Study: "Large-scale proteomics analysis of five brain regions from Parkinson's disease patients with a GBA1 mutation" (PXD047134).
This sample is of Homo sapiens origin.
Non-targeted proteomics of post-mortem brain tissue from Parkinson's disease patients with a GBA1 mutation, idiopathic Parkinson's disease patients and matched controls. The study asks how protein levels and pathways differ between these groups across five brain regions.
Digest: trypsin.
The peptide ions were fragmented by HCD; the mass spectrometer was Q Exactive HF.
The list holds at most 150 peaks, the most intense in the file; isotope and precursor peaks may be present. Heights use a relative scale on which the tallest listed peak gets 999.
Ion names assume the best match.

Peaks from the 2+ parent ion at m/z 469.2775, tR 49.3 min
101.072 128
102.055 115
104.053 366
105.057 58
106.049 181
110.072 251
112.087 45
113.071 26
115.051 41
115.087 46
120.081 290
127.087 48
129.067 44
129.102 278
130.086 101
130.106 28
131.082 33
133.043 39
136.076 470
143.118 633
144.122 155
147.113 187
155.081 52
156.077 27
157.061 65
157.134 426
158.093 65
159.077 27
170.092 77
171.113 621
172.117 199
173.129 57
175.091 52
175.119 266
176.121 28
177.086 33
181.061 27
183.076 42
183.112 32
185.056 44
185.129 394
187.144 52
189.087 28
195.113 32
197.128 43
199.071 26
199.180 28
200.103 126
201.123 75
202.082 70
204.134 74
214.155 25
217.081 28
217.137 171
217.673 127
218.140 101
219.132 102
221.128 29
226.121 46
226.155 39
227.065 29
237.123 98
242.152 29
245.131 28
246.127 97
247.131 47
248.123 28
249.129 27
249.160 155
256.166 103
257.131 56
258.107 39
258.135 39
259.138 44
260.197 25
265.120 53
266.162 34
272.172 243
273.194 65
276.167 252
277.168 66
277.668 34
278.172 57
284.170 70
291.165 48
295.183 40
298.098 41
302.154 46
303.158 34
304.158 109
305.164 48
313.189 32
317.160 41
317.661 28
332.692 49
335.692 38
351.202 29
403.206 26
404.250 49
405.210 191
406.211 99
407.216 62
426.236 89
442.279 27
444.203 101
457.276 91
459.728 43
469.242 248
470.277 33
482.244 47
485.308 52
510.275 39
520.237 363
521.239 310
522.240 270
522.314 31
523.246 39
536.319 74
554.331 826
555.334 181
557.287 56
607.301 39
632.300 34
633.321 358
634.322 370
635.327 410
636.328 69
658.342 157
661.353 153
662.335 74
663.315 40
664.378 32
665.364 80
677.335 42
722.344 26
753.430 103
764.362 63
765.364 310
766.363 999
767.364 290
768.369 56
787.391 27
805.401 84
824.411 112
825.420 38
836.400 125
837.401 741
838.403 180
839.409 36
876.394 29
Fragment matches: 147.113 [y1+], 204.134 [y2+], 457.276 [y5+], 554.331 [y6+], 753.430 [y8+], 185.129 [b2+], 256.166 [b3+], 129.102 [y1-H2O+], 130.086 [y1-NH3+], 665.364 [y7-NH3+], 157.134 [a2+], 101.072 [immonium Q], 130.106 [y1-H2O+ isotope], 555.334 [y6+ isotope]
Likeliest peptide: ALAQPPGVGK (prob. 0.99)
Modified residues: none | Molecular formula: C42H72N12O12 | Calculated mass: 936.5393 Da | Precursor error: +1.3 ppm | Cleavages seen: 6 of 9 | Taxon: Homo sapiens | Observed mass: 936.540 Da